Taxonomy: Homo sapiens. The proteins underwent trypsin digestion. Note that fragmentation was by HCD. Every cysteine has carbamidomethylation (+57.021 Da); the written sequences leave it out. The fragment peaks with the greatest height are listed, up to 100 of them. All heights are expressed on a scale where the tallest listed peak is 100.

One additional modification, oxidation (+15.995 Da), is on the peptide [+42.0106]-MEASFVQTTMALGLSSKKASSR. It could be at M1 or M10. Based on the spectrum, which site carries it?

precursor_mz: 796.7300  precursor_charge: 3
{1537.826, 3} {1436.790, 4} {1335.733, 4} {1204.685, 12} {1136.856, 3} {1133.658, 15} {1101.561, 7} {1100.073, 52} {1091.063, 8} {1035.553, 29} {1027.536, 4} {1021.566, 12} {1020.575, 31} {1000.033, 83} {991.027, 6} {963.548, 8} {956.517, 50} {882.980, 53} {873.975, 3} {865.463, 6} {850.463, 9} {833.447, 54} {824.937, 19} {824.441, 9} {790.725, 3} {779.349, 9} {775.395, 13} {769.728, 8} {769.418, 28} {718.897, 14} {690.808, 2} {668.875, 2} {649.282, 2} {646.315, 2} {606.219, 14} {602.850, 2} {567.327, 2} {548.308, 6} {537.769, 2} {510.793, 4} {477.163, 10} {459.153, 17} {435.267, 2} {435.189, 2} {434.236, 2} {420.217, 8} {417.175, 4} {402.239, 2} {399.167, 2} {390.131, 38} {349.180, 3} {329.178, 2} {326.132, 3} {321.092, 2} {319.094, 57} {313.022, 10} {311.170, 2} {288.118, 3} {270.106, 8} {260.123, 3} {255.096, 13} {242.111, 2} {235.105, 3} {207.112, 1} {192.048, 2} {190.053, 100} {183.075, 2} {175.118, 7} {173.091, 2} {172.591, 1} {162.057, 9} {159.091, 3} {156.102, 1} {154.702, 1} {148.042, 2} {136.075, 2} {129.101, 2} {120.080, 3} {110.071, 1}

The ions b1 at 190.053, b2 at 319.094 and y19^2+ at 1000.033 fit M1 and not M10. Result: site M1, [+42.0106]-M[+15.9949]EASFVQTTMALGLSSKKASSR.

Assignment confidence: very high, 99%
Peak identities:
  190.05 b1
  1000.03 y19^2+
  319.09 b2
  833.45 y16^2+
  882.98 y17^2+
  1100.07 y21^2+
  956.52 y18^2+
  390.13 b3
  1020.58 y10
  1035.55 y20^2+
  769.42 y15^2+
  824.94 y16-17^2+
  459.15 b4-18
  1133.66 y11
  606.22 b5-18
  718.90 y14^2+
  775.40 prec-64^3+
  255.10 b2-64
  1204.69 y12
  477.16 b4
  824.44 y16-18^2+
  850.46 y8
  162.06 a1
  963.55 y9
  420.22 y4
  270.11 internal EAS-18
  1091.06 y21-18^2+
  175.12 y1
  991.03 y19-18^2+
  548.31 y5
  510.79 y10^2+
  1335.73 y13
  1436.79 y14
  120.08 imm(F)
  288.12 internal EAS
  349.18 y3
  790.73 prec-18^3+
  326.13 b3-64
  873.98 y17-18^2+
  235.11 internal SF
  1537.83 y15
  329.18 internal VQT
  602.85 y12^2+
  567.33 y11^2+
  311.17 internal VQT-18
  207.11 internal SF-28